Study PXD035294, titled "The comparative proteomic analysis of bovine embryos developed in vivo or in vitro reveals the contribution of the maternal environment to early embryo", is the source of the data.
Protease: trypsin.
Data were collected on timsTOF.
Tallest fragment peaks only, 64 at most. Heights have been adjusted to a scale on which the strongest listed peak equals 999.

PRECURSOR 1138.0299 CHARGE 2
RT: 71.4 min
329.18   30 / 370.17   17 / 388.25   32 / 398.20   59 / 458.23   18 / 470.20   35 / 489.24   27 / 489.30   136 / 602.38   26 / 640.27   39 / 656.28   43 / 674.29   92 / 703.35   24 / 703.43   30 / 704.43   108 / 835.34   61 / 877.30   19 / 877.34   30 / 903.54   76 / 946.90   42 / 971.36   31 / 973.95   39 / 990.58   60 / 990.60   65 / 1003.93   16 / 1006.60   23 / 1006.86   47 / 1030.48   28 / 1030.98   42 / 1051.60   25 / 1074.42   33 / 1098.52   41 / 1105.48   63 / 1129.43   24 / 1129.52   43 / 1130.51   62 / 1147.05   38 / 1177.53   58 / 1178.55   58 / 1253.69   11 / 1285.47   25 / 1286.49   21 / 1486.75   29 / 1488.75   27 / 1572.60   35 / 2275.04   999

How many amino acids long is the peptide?
20 residues long.

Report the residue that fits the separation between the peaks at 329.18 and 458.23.
With a residue mass of 129.04, glutamate (E) matches the gap of 129.05.

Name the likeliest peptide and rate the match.
1. SQIEDTDSM[Oxidation]DFSSITLTQIK | 0.99

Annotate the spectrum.
329.18 b(3)+ | 388.25 y(3)+ | 458.23 b(4)+ | 489.30 y(4)+ | 602.38 y(5)+ | 656.28 b(6)-H2O+ | 674.29 b(6)+ | 703.43 y(6)+ | 903.54 y(8)+ | 973.95 y(17)++ | 990.58 y(9)+ | 1030.48 y(18)++ | 1030.98 y(18)++ iso1 | 1074.42 b(10)-CH4SO+ | 1129.52 prec-NH3++ | 1285.47 b(11)+ | 1486.75 y(13)+ | 1572.60 b(14)+ | 2275.04 prec+

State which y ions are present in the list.
y3, y4, y5, y6, y8, y9, y13, y17 and y18.

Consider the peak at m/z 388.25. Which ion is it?
m/z 388.25 is assigned as y(3)+, that is, the last 3 residues (QIK), charge 1+.